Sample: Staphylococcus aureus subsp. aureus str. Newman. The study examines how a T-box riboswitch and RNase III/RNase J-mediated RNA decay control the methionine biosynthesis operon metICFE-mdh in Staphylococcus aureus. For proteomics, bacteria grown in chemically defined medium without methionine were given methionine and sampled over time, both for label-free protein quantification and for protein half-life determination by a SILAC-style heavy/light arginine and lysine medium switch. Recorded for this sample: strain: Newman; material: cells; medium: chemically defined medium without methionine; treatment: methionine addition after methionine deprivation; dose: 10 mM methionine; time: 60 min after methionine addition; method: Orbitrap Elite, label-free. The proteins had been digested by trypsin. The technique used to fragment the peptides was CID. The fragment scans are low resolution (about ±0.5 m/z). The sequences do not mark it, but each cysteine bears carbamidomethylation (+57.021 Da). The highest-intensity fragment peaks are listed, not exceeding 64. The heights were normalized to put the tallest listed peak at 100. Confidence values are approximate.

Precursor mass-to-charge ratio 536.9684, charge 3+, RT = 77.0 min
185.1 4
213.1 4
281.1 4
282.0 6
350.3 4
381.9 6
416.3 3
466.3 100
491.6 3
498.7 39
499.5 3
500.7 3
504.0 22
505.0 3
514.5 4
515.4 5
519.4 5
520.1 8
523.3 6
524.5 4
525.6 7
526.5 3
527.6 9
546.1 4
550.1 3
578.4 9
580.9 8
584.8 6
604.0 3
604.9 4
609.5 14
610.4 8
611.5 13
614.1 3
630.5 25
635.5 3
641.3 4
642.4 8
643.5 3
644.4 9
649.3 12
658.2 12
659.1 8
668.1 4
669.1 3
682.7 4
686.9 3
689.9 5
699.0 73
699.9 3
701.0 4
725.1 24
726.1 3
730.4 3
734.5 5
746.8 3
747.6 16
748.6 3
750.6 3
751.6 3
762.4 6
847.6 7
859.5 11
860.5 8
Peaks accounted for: 213.1 [b2+], 350.3 [b3+], 466.3 [y12+++], 504.0 [y13+++], 578.4 [y4+], 630.5 [y11++], 649.3 [y5+], 699.0 [y12++], 734.5 [b7+], 762.4 [y6+], 847.6 [b8+]
Best candidate: VIHVDLGIIADCKR
Confidence in the match: near certain
Elemental formula: C70H121N21O20S | Theoretical neutral mass: 1607.8817 Da | Mass error: +1.0 ppm | Cleavages seen: 7 of 13 | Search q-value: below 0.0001 | From protein: Acetolactate synthase (ilvB, A0A0H3K9N7) | Protein positions: 341-354 | Organism: Staphylococcus aureus | Measured neutral mass: 1607.883 Da